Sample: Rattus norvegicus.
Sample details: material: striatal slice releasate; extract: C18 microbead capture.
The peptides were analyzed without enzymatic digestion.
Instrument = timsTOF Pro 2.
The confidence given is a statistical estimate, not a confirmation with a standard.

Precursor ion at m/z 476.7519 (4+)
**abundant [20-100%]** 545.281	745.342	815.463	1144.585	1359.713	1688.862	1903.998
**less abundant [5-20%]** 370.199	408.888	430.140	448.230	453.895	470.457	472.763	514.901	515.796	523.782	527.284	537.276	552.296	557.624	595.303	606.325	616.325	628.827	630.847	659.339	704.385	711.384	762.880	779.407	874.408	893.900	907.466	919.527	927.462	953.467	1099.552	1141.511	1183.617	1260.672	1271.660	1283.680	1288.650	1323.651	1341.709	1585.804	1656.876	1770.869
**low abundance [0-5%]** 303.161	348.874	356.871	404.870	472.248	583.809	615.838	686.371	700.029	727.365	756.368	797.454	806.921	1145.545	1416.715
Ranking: {"SKSVRKESKEEAPEATK": 0.99}
Modifications: none
Elemental formula: C79H138N24O30
Theoretical neutral mass: 1903.0011 Da
Precursor error: -11.8 ppm
Taxon: Rattus norvegicus
Measured neutral mass: 1902.978 Da
Stretches of unproven order: V4-E7, S8-K9, T16-K17
Fragment matches:
  448.230 y(4)
  545.281 y(5)
  616.325 y(6)
  874.408 y(8)
  1688.862 y(15)
  606.325 y(16)+++
  303.161 b(3)
  815.463 b(7)
  515.796 b(9)++
  1288.650 b(11)
  1359.713 b(12)
  453.895 b(12)+++
  1585.804 b(14)
  1656.876 b(15)
  527.284 y(5)-H2O
  727.365 y(7)-H2O
  797.454 b(7)-H2O
  1271.660 b(11)-NH3
  1341.709 b(12)-H2O
  1260.672 a(11)
  472.248 parent-H2O++++
  1903.998 parent